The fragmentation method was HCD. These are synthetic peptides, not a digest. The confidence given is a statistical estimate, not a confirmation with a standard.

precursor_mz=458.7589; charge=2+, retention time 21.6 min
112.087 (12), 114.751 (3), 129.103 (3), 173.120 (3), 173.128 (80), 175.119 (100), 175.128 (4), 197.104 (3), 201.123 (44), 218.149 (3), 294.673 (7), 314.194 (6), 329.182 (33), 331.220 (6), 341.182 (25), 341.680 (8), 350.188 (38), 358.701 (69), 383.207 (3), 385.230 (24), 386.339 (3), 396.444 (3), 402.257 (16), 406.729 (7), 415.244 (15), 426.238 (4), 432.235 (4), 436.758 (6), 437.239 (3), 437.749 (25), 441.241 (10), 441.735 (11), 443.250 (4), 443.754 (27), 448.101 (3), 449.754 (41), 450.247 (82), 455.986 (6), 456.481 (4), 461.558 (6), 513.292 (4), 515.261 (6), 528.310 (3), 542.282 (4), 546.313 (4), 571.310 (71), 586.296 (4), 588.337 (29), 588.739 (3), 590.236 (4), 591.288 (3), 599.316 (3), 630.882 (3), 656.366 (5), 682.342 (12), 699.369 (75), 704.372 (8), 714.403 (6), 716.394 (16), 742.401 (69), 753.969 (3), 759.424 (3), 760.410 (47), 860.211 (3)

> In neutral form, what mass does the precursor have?
915.503 Da [(m/z − 1.00728) × 2].

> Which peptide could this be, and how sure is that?
SLQWARR
Confidence: 0.99

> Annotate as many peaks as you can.
175.119 y1; 331.220 y2; 402.257 y3; 588.337 y4; 294.673 y4 2+; 716.394 y5; 358.701 y5 2+; 415.244 y6 2+; 201.123 b2; 329.182 b3; 515.261 b4; 586.296 b5; 742.401 b6; 314.194 y2-NH3; 385.230 y3-NH3; 571.310 y4-NH3; 699.369 y5-NH3; 350.188 y5-NH3 2+; 406.729 y6-NH3 2+; 173.128 a2; 714.403 a6; 449.754 p-H2O 2+; 450.247 p-NH3 2+; 542.282 int(QWAR); 112.087 imm. R-NH3

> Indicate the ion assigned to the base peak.
The ion observed at m/z 175.119 is y1. It represents the last residue (R), charge 1+.